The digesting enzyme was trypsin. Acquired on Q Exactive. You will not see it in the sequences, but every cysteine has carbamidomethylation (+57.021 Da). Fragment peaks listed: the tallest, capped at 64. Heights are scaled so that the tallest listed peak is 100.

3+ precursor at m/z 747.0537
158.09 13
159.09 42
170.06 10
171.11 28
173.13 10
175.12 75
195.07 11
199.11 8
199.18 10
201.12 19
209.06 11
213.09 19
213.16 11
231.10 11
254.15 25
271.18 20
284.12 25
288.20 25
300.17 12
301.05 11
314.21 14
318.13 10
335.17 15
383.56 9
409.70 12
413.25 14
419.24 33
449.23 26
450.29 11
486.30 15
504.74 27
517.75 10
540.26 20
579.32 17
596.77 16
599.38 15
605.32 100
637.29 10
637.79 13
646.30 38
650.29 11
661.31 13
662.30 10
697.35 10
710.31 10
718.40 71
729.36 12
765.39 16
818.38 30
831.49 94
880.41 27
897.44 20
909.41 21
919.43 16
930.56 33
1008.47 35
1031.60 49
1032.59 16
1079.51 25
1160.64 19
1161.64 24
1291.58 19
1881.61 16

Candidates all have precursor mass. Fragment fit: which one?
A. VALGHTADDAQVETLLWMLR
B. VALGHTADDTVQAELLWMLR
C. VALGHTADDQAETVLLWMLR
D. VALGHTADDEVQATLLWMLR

C - VALGHTADDQAETVLLWMLR.

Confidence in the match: high
Peak labels:
y1: 175.12
y2: 288.20
y3: 419.24
y4: 605.32
y5: 718.40
y6: 831.49
y7: 930.56
y8: 1031.60
y9: 1160.64
b2: 171.11
b6: 579.32
b8: 765.39
b9: 880.41
b10: 1008.47
b10 2+: 504.74
b11: 1079.51
b11 2+: 540.26
y1-NH3: 158.09
y2-NH3: 271.18
b13-H2O: 1291.58
b13-H2O 2+: 646.30
internal-TV-CO: 173.13
internal-TV: 201.12
internal-ET-H2O: 213.09
internal-VL: 213.16
internal-ET: 231.10
internal-LW: 300.17
internal-TVL: 314.21
internal-WM: 318.13
internal-LLW: 413.25
W immonium: 159.09
y9 isotope: 1161.64